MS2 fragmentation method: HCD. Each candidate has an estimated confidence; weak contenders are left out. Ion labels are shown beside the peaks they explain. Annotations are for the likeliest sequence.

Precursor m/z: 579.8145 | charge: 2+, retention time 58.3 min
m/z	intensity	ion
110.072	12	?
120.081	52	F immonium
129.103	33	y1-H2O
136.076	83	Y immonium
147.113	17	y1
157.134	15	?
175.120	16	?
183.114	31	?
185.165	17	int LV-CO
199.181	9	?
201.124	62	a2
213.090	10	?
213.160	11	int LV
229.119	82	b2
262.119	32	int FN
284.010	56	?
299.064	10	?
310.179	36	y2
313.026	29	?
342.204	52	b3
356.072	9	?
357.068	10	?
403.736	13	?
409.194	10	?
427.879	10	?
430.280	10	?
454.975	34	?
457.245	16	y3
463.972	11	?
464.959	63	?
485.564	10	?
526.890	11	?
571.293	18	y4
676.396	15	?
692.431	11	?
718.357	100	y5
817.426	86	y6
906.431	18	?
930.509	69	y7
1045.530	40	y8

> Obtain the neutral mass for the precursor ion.
1157.614 Da, which is the difference m/z − 1.00728 multiplied by 2.

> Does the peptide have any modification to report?
No modification to report.

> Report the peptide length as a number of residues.
Residue count: 9.

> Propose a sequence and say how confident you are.
LDLVFNFYK
ID confidence: confident, 99%
Could also be: none close

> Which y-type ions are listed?
y1, y2, y3, y4, y5, y6, y7 and y8.

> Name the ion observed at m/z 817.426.
Peak m/z 817.426 -> y6: the last 6 residues (VFNFYK), charge 1+.